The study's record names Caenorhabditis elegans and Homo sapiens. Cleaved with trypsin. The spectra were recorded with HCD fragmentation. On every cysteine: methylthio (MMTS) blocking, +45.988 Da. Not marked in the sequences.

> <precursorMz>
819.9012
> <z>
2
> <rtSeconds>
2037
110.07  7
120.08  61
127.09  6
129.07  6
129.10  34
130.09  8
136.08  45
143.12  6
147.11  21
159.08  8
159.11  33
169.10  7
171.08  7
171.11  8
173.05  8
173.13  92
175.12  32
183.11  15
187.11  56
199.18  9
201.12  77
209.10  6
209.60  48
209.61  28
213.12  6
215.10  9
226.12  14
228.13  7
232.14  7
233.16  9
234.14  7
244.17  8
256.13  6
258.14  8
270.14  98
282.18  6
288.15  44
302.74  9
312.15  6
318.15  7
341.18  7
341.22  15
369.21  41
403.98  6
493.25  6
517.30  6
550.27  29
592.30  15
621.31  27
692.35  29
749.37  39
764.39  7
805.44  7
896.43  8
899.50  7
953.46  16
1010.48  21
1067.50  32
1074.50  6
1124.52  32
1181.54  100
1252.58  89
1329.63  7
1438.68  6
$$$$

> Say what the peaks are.
175.12: y_1 +R
232.14: y_2 +G
493.25: y_5 +GFG
550.27: y_6 +G
621.31: y_7 +A
749.37: y_9 +GA
896.43: y_10 +F
953.46: y_11 +G
1010.48: y_12 +G
1067.50: y_13 +G
1124.52: y_14 +G
1181.54: y_15 +G
1252.58: y_16 +A
1438.68: y_18 +SV
201.12: b_2 +SI
288.15: b_3 +S
183.11: b_2-H2O
270.14: b_3-H2O
369.21: b_4-H2O
173.13: a_2
129.07: internal AG
143.12: internal VA-CO
159.11: internal SV-CO
169.10: internal SV-H2O
171.11: internal VA
187.11: internal SV
228.13: internal VAG
258.14: internal SVA
120.08: imm. F

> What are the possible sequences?
SISVAGGGGGFGAAGGFGGR [confident, 99%]